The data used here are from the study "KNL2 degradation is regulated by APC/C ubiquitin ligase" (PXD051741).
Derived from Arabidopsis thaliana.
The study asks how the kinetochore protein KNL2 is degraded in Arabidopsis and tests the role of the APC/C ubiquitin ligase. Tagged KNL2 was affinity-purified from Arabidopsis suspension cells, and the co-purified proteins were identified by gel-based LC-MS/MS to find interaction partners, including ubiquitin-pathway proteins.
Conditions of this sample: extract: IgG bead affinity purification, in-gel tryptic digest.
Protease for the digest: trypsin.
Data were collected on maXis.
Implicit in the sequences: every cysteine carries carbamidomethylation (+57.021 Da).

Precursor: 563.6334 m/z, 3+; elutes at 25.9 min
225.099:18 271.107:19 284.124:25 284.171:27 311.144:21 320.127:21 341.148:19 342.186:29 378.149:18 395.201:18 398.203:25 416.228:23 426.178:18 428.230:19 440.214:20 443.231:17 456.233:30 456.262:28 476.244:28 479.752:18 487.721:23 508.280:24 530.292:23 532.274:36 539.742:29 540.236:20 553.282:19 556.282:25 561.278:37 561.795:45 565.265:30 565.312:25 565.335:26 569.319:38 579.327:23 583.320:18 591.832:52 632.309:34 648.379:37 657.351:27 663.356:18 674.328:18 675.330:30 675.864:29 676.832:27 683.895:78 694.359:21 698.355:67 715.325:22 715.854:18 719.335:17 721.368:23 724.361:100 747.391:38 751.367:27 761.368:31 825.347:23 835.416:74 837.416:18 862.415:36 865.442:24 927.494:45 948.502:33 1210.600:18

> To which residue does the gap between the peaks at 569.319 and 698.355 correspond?
The difference is 129.036, which corresponds to glutamate (E), residue mass 129.043.

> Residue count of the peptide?
14 residues in total.

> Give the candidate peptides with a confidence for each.
KIPSWELHELHSGR (very strong)

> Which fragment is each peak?
395.201 internal-LHSG, 456.233 y4, 569.319 y5, 632.309 y10++, 698.355 y6, 715.854 y12-NH3++, 724.361 y12++, 835.416 y7, 948.502 y8

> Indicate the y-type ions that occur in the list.
y4, y5, y6, y7, y8, y10 and y12.